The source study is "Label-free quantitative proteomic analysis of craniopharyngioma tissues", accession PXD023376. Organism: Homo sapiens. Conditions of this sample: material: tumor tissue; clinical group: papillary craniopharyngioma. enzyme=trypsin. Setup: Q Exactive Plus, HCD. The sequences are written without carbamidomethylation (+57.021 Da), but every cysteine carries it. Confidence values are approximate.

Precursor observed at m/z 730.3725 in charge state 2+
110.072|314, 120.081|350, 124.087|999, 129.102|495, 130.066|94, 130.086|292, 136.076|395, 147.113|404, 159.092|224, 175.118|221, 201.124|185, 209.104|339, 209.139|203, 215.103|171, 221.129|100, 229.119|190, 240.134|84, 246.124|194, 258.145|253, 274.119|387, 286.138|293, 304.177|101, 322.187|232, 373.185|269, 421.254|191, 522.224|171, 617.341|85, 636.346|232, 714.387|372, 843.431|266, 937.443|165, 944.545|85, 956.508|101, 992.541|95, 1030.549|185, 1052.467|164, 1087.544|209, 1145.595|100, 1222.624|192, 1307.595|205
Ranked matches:
  SWVMIEPSGAVQR (prob. 0.99)
Mods: none; Elemental formula: C64H102N18O19S; Intensity explained: 24%; Bonds covered: 7 of 12; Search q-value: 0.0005; From protein: Matrix-remodeling-associated protein 5 (MXRA5, Q9NR99); Position in protein: 475-487; Organism: Homo sapiens
Peak annotations:
110.072|314 unknown, 120.081|350 unknown, 124.087|999 unknown, 129.102|495 unknown, 130.066|94 unknown, 130.086|292 unknown, 136.076|395 unknown, 147.113|404 unknown, 159.092|224 W immonium, 175.118|221 y1, 201.124|185 unknown, 209.104|339 unknown, 209.139|203 unknown, 215.103|171 unknown, 221.129|100 unknown, 229.119|190 unknown, 240.134|84 unknown, 246.124|194 a2, 258.145|253 unknown, 274.119|387 b2, 286.138|293 unknown, 304.177|101 unknown, 322.187|232 unknown, 373.185|269 b3, 421.254|191 unknown, 522.224|171 unknown, 617.341|85 y6, 636.346|232 unknown, 714.387|372 y7, 843.431|266 y8, 937.443|165 unknown, 944.545|85 unknown, 956.508|101 y9, 992.541|95 unknown, 1030.549|185 unknown, 1052.467|164 unknown, 1087.544|209 y10, 1145.595|100 unknown, 1222.624|192 unknown, 1307.595|205 unknown